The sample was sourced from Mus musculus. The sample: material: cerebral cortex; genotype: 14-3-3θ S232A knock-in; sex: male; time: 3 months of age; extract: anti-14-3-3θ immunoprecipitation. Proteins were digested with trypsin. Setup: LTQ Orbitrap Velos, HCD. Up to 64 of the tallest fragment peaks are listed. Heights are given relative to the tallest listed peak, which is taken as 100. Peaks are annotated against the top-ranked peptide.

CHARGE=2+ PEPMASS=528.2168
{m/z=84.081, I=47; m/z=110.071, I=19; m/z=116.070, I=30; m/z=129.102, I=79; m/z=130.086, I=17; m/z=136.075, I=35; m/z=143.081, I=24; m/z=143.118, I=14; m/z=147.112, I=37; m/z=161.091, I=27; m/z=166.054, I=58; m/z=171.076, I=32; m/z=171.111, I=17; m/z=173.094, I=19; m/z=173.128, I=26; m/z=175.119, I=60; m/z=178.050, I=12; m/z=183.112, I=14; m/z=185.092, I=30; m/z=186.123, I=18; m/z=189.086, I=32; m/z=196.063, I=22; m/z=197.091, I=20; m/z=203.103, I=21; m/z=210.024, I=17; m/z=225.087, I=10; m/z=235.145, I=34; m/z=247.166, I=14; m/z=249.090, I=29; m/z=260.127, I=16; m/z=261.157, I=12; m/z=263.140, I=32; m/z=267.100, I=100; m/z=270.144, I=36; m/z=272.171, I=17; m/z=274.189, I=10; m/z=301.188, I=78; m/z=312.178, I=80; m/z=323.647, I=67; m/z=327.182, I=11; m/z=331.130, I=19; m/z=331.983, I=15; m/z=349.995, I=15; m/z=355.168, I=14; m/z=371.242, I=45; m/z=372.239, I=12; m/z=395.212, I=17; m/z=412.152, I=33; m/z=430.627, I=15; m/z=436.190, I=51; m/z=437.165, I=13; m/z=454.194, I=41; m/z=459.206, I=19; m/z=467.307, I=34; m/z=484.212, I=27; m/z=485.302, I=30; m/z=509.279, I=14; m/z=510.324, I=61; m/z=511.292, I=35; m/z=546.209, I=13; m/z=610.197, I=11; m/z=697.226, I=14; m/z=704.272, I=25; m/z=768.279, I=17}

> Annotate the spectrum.
175.119 (y1 +R), 312.178 (y2 +H), 459.206 (y3 +M(+15.99)), 610.197 (y4 +C(+47.98)), 697.226 (y5 +S), 768.279 (y6 +A), 189.086 (b2 +ST), 395.212 (y3-CH4SO), 546.209 (y4-CH4SO), 704.272 (y6-CH4SO), 171.076 (b2-H2O), 270.144 (b3-H2O), 161.091 (a2), 110.071 (immonium H)

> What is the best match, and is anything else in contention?
STVASC(+47.98)M(+15.99)HR (confidence 90%)

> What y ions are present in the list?
y1, y2, y3, y4, y5 and y6.

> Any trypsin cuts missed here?
The peptide contains none.

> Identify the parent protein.
Calcium/calmodulin-dependent protein kinase type II subunit alpha (Camk2a, P11798), residues 275 to 283.

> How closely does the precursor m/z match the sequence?
m/z calculated: 528.2159. Resulting error: +1.8 ppm.